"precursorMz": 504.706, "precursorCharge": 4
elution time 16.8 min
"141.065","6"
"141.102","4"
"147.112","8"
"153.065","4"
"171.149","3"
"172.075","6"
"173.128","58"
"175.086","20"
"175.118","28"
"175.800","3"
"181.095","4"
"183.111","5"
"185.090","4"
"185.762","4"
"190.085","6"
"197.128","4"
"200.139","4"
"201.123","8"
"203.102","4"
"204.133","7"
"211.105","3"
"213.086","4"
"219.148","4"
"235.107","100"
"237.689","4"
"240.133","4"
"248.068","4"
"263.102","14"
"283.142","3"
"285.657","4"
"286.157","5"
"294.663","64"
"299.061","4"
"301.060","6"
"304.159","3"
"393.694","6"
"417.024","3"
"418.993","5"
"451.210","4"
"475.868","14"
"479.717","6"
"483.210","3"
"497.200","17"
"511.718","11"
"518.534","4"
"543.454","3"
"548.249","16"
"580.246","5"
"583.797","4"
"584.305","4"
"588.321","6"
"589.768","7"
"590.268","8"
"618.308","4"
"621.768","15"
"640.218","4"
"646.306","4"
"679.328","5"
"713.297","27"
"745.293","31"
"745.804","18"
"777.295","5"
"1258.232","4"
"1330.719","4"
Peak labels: y1 +R (175.118), y2 +E (304.159), y4 +QR (588.321), y4^2 (294.663), y7^2 +DM(ox)D (483.210), y8^2 +G (511.718), y9^2 +H (580.246), y12^2 +SC(cam)M(ox) (777.295), y12^3 (518.534), b2 +DF (263.102), y4-18^2 (285.657), y7-64^2 (451.210), y8-64^2 (479.717), y9-64^2 (548.249), y12-64^2 (745.293), a2 (235.107)
Sequence: DFTVSC(cam)M(ox)HGDM(ox)DQRER
Estimated confidence: near certain
Other possibilities: none
PTMs: carbamidomethylation on C6, oxidation on M7 and oxidation on M11 | Monoisotopic mass: 2014.7931 Da | Cleavages seen: 8 of 15 | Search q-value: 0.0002 | From protein: RNA helicase (PTTT1_LOCUS44432, A0A8J9X627) | Taxon: Phaeodactylum tricornutum | Neutral mass: 2014.795 Da | Residues whose order the peaks leave open: D1-F2, T3-V4, S5-M7, D10-D12, Q13-R14

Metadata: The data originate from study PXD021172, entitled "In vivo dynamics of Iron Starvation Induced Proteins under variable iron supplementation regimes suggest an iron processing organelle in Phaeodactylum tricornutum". Derived from Phaeodactylum tricornutum. Experimental condition: material: cells. Digested with trypsin. The experiment used Q Exactive Plus as its mass spectrometer.